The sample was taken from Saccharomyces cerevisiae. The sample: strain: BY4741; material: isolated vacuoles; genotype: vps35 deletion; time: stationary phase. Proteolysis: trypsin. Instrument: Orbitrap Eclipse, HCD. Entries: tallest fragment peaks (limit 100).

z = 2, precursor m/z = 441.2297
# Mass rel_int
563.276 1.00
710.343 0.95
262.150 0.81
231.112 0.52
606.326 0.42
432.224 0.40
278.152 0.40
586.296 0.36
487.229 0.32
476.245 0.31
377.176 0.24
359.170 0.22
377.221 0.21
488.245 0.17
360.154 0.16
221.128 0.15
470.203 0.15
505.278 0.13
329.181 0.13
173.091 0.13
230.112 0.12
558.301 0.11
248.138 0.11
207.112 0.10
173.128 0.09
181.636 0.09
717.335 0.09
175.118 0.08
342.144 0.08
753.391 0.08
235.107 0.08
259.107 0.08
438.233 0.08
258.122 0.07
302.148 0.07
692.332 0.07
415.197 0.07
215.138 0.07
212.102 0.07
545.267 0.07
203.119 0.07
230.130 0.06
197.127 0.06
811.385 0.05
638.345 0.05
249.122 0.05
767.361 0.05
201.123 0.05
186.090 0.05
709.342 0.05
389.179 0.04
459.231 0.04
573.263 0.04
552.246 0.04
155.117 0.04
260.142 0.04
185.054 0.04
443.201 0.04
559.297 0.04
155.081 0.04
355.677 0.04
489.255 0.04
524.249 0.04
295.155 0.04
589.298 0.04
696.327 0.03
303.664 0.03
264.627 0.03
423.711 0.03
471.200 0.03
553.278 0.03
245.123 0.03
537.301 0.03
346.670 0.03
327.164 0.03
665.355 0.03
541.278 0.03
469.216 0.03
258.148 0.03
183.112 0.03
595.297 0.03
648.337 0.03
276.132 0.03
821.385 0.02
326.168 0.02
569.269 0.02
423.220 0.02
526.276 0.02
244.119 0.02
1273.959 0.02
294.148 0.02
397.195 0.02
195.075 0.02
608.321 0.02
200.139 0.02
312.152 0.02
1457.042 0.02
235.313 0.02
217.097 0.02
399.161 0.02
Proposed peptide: QFTQVMK (98%)
Molecular formula: C39H64N10O11S | Calculated monoisotopic mass: 880.4477 Da | Matched intensity: 34% | Backbone bonds with an ion: 5 of 6 | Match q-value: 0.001 | From protein: Syntaxin PEP12 (PEP12, P32854) | Protein's organism: Saccharomyces cerevisiae | Precursor neutral mass: 880.445 Da | Residues the ladder does not order: M6-K7
What each peak is: a2 (248.138) | b2-H2O (258.122) | b2-NH3 (259.107) | y2-H2O (260.142) | b2 (276.132) | y2 (278.152) | y5-NH3^2 (295.155) | y5^2 (303.664) | TQV internal (329.181) | b3-H2O (359.170) | b3-NH3 (360.154) | b3 (377.176) | y3 (377.221) | prec-H2O^2 (432.224) | b4-H2O (487.229) | y4-NH3 (488.245) | y4 (505.278) | b5-H2O (586.296) | y5-NH3 (589.298) | y5 (606.326) | b6-H2O (717.335) | y6 (753.391)
Probably co-isolated: ATFSVDSR (2+), giving b2 (173.091) | y1 (175.118) | y2 (262.150) | y4 (476.245) | y5 (563.276) | y6 (710.343) | y7 (811.385)